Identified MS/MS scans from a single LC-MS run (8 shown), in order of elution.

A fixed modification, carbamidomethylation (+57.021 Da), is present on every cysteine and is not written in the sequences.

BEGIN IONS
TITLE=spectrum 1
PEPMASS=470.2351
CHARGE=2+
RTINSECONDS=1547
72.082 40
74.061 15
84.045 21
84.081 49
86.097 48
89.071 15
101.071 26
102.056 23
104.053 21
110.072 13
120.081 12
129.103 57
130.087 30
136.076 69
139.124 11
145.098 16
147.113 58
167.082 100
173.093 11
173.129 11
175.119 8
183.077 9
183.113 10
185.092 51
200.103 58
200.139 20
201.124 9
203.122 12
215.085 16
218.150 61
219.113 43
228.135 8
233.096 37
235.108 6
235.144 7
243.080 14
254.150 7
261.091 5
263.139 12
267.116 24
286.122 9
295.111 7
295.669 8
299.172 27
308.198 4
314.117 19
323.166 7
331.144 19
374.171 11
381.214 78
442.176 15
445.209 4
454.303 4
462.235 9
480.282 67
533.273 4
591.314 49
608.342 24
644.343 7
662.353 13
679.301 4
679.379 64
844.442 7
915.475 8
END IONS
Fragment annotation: y1 (147.113); y2 (218.150); y3 (381.214); y4 (480.282); y5 (608.342); y6 (679.379); b2 (261.091); y1-H2O (129.103); y1-NH3 (130.087); y2-H2O (200.139); y2-NH3 (201.124); y5-NH3 (591.314); y6-NH3 (662.353); b2-H2O (243.080); b3-H2O (314.117); b4-H2O (442.176); a1 (102.056); a2 (233.096); int. AQ (200.103); int. QV (228.135); int. YA (235.108); int. VY-CO (235.144); int. VY (263.139); int. AQV (299.172); int. MAQ (331.144); int. AQVY (462.235); Imm-V (72.082); Imm-E-H2O (84.045); Imm-K-NH3 (84.081); Imm-Q (101.071); Imm-M (104.053); Imm-Y (136.076)
Putative IDs:
1. EMAQVYAK (prob. 0.99)
Modifications: none | Intensity explained: 66%

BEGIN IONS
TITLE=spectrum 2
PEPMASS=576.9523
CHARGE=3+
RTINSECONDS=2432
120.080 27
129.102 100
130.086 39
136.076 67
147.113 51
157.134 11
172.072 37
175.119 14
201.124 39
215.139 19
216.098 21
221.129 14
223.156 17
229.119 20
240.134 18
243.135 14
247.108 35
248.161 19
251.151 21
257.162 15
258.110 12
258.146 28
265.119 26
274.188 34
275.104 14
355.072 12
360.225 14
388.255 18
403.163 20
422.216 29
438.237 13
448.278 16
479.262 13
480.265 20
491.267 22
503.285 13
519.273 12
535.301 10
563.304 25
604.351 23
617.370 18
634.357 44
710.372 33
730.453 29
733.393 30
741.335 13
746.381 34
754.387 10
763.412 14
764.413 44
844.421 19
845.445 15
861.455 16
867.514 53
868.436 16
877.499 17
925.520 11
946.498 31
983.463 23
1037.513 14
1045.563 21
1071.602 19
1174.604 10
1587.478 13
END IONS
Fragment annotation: y1 (147.113); y2 (248.161); y4 (448.278); y5 (563.304); y6 (710.372); y8 (868.436); y9 (983.463); b2 (243.135); b6 (746.381); y1-H2O (129.102); y1-NH3 (130.086); a2 (215.139); Imm-F (120.080)
Putative IDs:
1. IEKM(ox)EVDGTFDSLTK (prob. 0.99)
Modifications: oxidation on M4 | Intensity explained: 27%

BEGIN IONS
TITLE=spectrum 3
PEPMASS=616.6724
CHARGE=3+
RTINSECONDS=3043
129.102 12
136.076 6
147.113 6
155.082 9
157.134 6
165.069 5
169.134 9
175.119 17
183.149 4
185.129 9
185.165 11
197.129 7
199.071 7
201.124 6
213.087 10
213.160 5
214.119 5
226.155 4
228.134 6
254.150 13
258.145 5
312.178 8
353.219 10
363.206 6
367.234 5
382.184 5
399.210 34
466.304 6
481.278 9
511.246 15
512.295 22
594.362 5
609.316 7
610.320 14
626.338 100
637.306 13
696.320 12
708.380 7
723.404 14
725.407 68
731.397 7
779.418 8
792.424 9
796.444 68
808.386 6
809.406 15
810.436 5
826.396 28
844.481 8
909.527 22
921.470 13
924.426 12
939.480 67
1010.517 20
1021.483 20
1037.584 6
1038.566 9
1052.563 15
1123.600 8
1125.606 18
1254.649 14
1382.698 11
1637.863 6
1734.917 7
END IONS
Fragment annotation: y1 (175.119); y2 (312.178); y3 (399.210); y4 (512.295); y5 (626.338); y6 (725.407); y6++ (363.206); y7 (796.444); y8 (909.527); y9 (1038.566); y10 (1125.606); y11 (1254.649); y12 (1382.698); y15 (1637.863); y16 (1734.917); b4 (367.234); b5 (466.304); b6 (594.362); b7 (723.404); b8 (810.436); b9 (939.480); b10 (1052.563); b11 (1123.600); y3-NH3 (382.184); y5-NH3 (609.316); y6-NH3 (708.380); y7-NH3 (779.418); b8-H2O (792.424); b9-H2O (921.470); a2 (183.149); int. PG (155.082); int. LA-CO (157.134); int. LA (185.129); int. IS (201.124); int. VN (214.119); int. VQ (228.134); int. PGV (254.150); int. PGVV (353.219); int. PGVVQ (481.278); int. PGVVQE (610.320)
Putative IDs:
1. IPGVVQESELAVNISHR (prob. 0.99)
Modifications: none | Intensity explained: 73%

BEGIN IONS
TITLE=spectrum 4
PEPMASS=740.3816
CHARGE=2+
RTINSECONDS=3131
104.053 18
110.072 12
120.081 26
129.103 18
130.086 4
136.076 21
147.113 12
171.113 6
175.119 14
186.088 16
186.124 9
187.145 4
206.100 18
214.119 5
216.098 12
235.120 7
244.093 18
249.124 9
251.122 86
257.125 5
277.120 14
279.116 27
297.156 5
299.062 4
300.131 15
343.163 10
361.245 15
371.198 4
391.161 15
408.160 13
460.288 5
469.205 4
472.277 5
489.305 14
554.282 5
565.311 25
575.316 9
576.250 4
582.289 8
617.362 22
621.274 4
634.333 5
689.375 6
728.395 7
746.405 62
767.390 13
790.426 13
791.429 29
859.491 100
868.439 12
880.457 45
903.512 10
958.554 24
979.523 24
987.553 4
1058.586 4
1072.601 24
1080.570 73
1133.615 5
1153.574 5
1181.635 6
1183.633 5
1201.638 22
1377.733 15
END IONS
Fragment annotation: y1 (147.113); y3 (361.245); y4 (489.305); y5 (617.362); y6 (746.405); y7 (859.491); y8 (958.554); y9 (1072.601); y10 (1201.638); b2 (279.116); b3 (408.160); b5 (621.274); y1-H2O (129.103); y1-NH3 (130.086); y4-NH3 (472.277); y6-H2O (728.395); y10-H2O (1183.633); a2 (251.122); int. NV-CO (186.124); int. NV (214.119); int. EN-CO (216.098); int. EN (244.093); int. FE-CO (249.124); int. QQ (257.125); int. FE (277.120); int. ENV (343.163); int. FEN (391.161); Imm-M (104.053); Imm-F (120.081)
Putative IDs:
1. MFENVIEQQTIK (prob. 0.99)
Modifications: none | Intensity explained: 57%

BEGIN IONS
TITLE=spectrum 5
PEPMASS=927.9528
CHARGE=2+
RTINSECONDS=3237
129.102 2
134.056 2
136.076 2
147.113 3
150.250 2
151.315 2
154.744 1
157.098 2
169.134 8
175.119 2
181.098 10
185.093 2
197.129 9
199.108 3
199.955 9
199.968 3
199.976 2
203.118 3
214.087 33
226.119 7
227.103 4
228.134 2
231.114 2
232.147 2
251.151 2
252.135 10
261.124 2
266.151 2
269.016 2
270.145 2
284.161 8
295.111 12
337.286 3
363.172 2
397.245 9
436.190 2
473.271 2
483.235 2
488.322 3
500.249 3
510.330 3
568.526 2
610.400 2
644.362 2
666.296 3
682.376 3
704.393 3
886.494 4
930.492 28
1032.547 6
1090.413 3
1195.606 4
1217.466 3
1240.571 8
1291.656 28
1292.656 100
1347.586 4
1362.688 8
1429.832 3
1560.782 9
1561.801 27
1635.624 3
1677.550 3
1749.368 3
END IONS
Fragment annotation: y1 (175.119); y4 (488.322); y6 (704.393); y8 (930.492); y11 (1291.656); y12 (1362.688); y14 (1560.782); b2 (295.111); b2-CH4SO (231.114); b5-CH4SO (500.249); int. PTA-H2O (252.135); int. PTA (270.145); Imm-Y (136.076)
Putative IDs:
1. FM(ox)PTAPYTPESEISLR (prob. 0.90)
Modifications: oxidation on M2 | Intensity explained: 25%

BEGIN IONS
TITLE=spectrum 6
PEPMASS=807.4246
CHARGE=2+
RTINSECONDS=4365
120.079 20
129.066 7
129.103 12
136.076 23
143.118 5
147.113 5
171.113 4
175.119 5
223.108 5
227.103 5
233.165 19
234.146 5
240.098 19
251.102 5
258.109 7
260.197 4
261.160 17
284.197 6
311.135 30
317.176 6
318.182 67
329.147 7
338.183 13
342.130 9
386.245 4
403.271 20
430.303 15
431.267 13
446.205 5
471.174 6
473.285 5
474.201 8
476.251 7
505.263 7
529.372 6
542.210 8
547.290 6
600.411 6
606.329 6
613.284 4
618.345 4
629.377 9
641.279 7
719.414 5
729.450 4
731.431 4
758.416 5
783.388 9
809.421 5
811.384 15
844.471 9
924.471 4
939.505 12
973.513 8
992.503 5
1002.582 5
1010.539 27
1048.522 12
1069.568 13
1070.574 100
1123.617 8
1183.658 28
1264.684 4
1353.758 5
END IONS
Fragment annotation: y1 (147.113); y5 (505.263); y6 (618.345); y7 (731.431); y9++ (473.285); y10 (1002.582); y12 (1264.684); b2 (251.102); y1-H2O (129.103); a2 (223.108); Imm-F (120.079); Imm-Y (136.076)
Putative IDs:
1. YSVDFGTLLLTEAGK (prob. 0.90)
Modifications: none | Intensity explained: 14%
Probable second peptide in the scan: EQAYIAGYLAAMVSK, charge 2, m/z 807.91; its peaks: y2 (234.146); b2 (258.109); b3 (329.147); y6 (606.329); y7 (719.414); y10 (1010.539); y11 (1123.617)

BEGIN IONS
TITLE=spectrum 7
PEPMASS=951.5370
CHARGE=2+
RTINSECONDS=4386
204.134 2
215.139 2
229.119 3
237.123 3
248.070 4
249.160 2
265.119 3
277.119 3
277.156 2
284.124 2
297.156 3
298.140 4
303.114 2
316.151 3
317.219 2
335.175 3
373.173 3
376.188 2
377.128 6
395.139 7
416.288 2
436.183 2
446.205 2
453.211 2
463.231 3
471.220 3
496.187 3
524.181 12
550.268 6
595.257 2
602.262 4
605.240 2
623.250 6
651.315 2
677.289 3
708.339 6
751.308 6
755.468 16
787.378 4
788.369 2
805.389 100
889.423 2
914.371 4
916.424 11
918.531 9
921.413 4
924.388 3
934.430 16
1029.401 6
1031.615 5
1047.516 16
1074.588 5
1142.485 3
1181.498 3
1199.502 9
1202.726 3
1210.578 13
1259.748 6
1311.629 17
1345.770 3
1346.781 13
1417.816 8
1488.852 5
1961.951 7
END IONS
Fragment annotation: y3 (317.219); y4 (416.288); y7 (755.468); y8 (918.531); y9 (1031.615); y13 (1345.770); b2 (229.119); b3 (316.151); b3-H2O (298.140)
Putative IDs:
1. IDSVAASGGLLYPLEVGLK (prob. 0.90)
Modifications: none | Intensity explained: 11%
Probable second peptide in the scan: CSFEVGAYDLGMNVTYLEPGTSQMGK, charge 3, m/z 952.10; its peaks: y2 (204.134); b2 (248.070); y3 (335.175); b3 (395.139); y4 (463.231); b4 (524.181); y5 (550.268); b5 (623.250); y6 (651.315); y7 (708.339); b7 (751.308); y8 (805.389); b8 (914.371); y9 (934.430); b9 (1029.401); y10 (1047.516); b10 (1142.485); b11 (1199.502); y11 (1210.578); y12 (1311.629)

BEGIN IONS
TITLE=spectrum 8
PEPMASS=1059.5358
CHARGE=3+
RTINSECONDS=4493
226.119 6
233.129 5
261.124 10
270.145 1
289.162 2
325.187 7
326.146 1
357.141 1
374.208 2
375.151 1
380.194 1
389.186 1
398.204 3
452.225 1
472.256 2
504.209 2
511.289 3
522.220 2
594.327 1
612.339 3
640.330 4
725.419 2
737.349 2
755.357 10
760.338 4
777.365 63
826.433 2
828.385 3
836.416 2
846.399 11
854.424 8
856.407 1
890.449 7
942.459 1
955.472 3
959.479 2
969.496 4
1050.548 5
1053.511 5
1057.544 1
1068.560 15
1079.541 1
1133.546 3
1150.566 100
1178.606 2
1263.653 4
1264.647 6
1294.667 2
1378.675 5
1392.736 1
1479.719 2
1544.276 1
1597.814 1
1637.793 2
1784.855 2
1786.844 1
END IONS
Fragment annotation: y3 (289.162); y4 (452.225); y7 (777.365); y7++ (389.186); y8 (890.449); y9 (1053.511); y10 (1150.566); y11 (1263.653); y12 (1378.675); y13 (1479.719); y15 (1637.793); y16 (1784.855); b6 (612.339); b7 (725.419); b9 (969.496); b10 (1068.560); b13 (1392.736); y7-NH3 (760.338); y10-NH3 (1133.546); b6-H2O (594.327); b10-H2O (1050.548); int. PQ (226.119); int. PY-CO (233.129); int. PY (261.124); int. TPA (270.145); int. VPQ (325.187); int. PNN (326.146); int. IPY (374.208); int. GTTD (375.151); int. PATQ (398.204); int. PQVF (472.256); int. PATQL (511.289); int. PATQLE (640.330)
Putative IDs:
1. ITPATQLEDVPQVFGTTDIPYIPNNYGGR (prob. 0.99)
Modifications: none | Intensity explained: 80%

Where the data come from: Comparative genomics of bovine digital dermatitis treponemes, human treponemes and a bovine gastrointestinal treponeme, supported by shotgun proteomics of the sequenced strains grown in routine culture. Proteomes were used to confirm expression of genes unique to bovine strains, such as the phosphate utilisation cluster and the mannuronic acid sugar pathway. Sample details: organism: Treponema phagedenis; material: cell pellet. Peptides were produced with trypsin as the protease. Acquired on Q Exactive.